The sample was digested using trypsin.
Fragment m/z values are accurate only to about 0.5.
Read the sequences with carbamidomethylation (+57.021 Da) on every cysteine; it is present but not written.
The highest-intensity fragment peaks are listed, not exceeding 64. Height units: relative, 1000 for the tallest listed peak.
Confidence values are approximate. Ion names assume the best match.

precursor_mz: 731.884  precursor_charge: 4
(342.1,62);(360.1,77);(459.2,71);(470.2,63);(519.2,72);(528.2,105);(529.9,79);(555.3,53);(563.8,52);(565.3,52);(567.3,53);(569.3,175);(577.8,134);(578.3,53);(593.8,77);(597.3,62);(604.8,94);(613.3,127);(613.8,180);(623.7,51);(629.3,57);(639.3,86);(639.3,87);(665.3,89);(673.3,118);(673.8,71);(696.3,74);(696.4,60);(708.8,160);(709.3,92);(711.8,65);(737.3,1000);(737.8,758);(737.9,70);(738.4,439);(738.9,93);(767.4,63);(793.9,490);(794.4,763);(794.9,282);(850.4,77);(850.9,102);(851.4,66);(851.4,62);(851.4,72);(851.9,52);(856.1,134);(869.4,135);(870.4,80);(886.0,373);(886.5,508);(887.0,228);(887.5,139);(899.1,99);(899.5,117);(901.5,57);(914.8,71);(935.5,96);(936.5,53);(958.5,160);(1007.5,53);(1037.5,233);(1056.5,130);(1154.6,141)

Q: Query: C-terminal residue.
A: That is lysine (K).

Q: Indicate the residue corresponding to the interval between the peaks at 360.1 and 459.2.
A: Difference 99.1, in line with valine (V) (residue mass 99.1).

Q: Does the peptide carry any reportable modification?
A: No, there is none to report.

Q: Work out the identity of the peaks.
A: 665.3 is y6; 901.5 is y8; 958.5 is y9; 673.3 is y13(2+); 708.8 is y14(2+); 737.3 is y15(2+); 794.4 is y16(2+); 850.9 is y17(2+); 886.5 is y18(2+); 935.5 is y19(2+); 856.1 is y25(3+); 360.1 is b3; 459.2 is b4; 869.4 is b8; 528.2 is b9(2+); 1154.6 is b10; 577.8 is b10(2+); 613.8 is b11(2+); 342.1 is b3-H2O; 569.3 is b5-H2O; 1037.5 is b9-H2O; 899.1 is b17(2+) or y26(3+)

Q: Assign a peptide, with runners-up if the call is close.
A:
1) ETEVKPGQWVAILGACGGLGHVGVQYAK [99%]

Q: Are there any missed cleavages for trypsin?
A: Missed sites: 0.

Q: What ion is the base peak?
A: m/z 737.3 represents y15(2+), namely the last 15 residues (GACGGLGHVGVQYAK), charge 2+.